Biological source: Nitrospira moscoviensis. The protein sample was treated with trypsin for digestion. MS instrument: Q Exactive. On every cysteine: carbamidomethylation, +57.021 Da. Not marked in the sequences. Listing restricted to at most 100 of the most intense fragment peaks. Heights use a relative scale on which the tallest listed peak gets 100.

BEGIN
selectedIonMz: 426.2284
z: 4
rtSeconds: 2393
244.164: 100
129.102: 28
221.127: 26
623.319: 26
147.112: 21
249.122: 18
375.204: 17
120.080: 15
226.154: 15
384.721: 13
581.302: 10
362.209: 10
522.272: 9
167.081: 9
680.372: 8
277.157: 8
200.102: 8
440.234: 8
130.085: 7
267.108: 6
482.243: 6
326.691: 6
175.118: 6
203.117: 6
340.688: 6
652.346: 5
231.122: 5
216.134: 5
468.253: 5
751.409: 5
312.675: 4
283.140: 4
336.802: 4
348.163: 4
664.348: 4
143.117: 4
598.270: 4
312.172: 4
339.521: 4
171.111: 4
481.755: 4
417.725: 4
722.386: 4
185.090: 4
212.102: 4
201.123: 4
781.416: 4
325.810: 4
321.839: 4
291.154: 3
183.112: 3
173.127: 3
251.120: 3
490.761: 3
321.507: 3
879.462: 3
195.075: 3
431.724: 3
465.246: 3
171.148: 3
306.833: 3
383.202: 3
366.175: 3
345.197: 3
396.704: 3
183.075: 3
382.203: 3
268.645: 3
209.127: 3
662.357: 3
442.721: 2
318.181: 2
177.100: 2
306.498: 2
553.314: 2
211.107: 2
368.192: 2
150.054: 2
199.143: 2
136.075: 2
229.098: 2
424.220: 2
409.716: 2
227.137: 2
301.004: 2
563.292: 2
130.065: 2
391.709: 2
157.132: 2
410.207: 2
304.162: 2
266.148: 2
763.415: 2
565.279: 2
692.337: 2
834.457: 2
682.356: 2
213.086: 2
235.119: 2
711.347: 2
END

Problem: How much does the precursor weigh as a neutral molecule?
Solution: Evaluating 4 × (m/z − 1.00728) gives 1700.884 Da.

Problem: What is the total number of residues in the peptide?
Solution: 15 residues long.

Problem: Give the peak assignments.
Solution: y1 (147.112); y2 (244.164); y3 (375.204); y4 (522.272); y5 (623.319); y6 (722.386); b2 (216.134); b3++ (177.100); b5 (581.302); b5++ (291.154); b6 (680.372); b6++ (340.688); b7 (751.409); b8 (879.462); b8++ (440.234); b9++ (490.761); b12++ (664.348); y1-H2O (129.102); y1-NH3 (130.085); y2-H2O (226.154); y2-NH3 (227.137); b5-H2O (563.292); b6-H2O (662.357); b8-NH3++ (431.724); b9-H2O++ (481.755); internal VA-CO (143.117); internal VA (171.111); internal VV-CO (171.148); internal TV-CO (173.127); internal TV-H2O (183.112); internal VV (199.143); internal AQ (200.102); internal TV (201.123); internal TF-CO (221.127); internal MP (229.098); internal TF (249.122); internal HE (267.108); internal HEV-H2O (348.163); internal HEV (366.175); internal HEVV (465.246); imm F (120.080)

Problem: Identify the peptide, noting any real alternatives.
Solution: {"SKHEVVAQTVTFMPK": "confident, 99%"}

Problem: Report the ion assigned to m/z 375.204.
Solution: The ion at m/z 375.204 is y3, corresponding to the last 3 residues (MPK), charge 1+.

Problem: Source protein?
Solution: Single-stranded DNA-binding protein (ssb, A0A0K2G806), residues 94 to 108.